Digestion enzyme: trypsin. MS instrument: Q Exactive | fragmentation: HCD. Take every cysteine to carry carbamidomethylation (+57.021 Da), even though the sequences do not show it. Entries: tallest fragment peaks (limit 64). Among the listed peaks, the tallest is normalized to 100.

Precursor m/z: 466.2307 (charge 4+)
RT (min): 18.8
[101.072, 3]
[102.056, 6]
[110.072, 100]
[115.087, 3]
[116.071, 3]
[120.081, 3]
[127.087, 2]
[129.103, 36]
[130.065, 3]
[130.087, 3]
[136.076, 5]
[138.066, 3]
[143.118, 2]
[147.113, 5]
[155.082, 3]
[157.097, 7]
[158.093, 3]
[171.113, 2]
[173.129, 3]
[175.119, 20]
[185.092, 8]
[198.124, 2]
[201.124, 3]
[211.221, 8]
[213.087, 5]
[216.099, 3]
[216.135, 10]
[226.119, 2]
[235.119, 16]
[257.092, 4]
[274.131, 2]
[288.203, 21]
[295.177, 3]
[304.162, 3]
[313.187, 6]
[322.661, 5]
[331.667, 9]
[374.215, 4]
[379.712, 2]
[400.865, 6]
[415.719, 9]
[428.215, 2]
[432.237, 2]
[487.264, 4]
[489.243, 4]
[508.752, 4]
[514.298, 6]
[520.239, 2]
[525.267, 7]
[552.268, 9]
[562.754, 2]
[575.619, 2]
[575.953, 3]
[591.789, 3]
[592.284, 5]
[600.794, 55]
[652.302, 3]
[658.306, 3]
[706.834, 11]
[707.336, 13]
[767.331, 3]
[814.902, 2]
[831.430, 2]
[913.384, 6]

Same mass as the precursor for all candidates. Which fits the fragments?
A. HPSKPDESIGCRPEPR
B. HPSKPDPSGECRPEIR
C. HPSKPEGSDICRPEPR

Selected: B, HPSKPDPSGECRPEIR.

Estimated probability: 99%
Annotation:
- 175.119: y1 +R
- 288.203: y2 +I
- 514.298: y4 +PE
- 415.719: y6++ +CR
- 508.752: y8++ +GE
- 552.268: y9++ +S
- 600.794: y10++ +P
- 400.865: y10+++
- 658.306: y11++ +D
- 706.834: y12++ +P
- 575.619: y15+++ +PSK
- 235.119: b2 +HP
- 331.667: b6++
- 158.093: y1-NH3
- 591.789: y10-H2O++
- 592.284: y10-NH3++
- 432.237: b4-H2O
- 322.661: b6-H2O++
- 157.097: internal-PS-CO
- 185.092: internal-PS
- 198.124: internal-SK-H2O
- 213.087: internal-PD
- 216.135: internal-SK
- 295.177: internal-PSK-H2O
- 313.187: internal-PSK
- 428.215: internal-SKPD
- 525.267: internal-PSKPD
- 102.056: E immonium
- 110.072: H immonium
- 575.953: y15+++ isotope
- 707.336: y12++ isotope